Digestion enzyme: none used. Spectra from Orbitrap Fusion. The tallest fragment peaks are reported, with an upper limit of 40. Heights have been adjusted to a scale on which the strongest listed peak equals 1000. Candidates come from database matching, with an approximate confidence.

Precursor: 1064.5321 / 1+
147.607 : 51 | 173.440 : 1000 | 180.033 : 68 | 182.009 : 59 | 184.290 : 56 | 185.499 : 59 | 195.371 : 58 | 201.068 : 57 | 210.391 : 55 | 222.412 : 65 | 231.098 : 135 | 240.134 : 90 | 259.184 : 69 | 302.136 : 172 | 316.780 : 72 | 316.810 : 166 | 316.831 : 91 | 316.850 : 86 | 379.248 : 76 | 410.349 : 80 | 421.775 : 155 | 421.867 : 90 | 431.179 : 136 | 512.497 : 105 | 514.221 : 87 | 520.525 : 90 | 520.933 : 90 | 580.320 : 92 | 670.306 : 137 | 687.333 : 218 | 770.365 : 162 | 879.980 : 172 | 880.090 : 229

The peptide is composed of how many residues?
Length: 9 residues.

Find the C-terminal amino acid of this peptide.
V, that is, valine.

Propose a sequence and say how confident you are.
TEAEKQM[Oxidation]LV
Chance of being right: 0.98

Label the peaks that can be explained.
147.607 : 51 ? | 173.440 : 1000 ? | 180.033 : 68 ? | 182.009 : 59 ? | 184.290 : 56 ? | 185.499 : 59 ? | 195.371 : 58 ? | 201.068 : 57 ? | 210.391 : 55 ? | 222.412 : 65 ? | 231.098 : 135 b2 | 240.134 : 90 ? | 259.184 : 69 ? | 302.136 : 172 b3 | 316.780 : 72 ? | 316.810 : 166 ? | 316.831 : 91 ? | 316.850 : 86 ? | 379.248 : 76 ? | 410.349 : 80 ? | 421.775 : 155 ? | 421.867 : 90 ? | 431.179 : 136 b4 | 512.497 : 105 ? | 514.221 : 87 ? | 520.525 : 90 ? | 520.933 : 90 ? | 580.320 : 92 ? | 670.306 : 137 b6-NH3 | 687.333 : 218 b6 | 770.365 : 162 b7-CH4SO | 879.980 : 172 ? | 880.090 : 229 ?

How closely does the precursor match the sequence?
That is an error of +2.7 ppm, since the calculated m/z is 1064.5292.

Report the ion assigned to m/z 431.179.
Ion: b4. m/z: 431.179. Corresponds to the first 4 residues (TEAE), charge 1+.

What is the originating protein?
Serine/threonine-protein kinase Nek2 (NEK2, P51955), residues 45 to 53.

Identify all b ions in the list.
b2, b3, b4 and b6.